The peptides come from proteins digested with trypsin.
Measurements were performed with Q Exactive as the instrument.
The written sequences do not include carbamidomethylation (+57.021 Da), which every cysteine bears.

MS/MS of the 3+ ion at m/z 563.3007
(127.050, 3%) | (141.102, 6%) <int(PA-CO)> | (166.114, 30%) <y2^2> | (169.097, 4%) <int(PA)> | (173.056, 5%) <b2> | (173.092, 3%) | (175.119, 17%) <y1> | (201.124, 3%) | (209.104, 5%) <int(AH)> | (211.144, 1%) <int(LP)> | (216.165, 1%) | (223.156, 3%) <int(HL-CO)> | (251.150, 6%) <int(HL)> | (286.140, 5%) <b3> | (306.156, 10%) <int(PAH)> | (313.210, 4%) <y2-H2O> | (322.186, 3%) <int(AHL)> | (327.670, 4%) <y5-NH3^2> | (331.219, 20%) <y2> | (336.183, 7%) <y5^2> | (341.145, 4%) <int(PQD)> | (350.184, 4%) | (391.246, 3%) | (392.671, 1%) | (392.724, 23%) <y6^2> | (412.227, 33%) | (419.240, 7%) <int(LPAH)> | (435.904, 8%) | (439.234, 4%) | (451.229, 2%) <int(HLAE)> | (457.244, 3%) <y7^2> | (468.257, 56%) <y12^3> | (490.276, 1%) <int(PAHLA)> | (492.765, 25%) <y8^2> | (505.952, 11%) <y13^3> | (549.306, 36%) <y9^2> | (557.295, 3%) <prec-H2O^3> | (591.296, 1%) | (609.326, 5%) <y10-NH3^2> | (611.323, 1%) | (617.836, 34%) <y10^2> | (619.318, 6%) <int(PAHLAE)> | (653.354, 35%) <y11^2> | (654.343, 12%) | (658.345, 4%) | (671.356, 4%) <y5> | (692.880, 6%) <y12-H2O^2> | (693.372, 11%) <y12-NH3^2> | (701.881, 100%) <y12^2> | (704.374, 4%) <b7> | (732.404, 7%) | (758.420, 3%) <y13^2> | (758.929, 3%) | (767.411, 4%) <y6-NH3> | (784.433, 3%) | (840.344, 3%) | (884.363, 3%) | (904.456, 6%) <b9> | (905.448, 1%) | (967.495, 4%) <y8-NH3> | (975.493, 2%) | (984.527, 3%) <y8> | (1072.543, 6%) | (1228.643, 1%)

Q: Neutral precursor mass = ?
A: 1686.880 Da [(m/z − 1.00728) × 3].

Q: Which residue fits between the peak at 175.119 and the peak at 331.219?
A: The spacing comes out at 156.100. That corresponds to arginine (R), residue mass 156.101.

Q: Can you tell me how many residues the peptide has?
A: The peptide is 15 residues long.

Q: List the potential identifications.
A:
* GDLPAHLAELPQDRR (prob. 99%)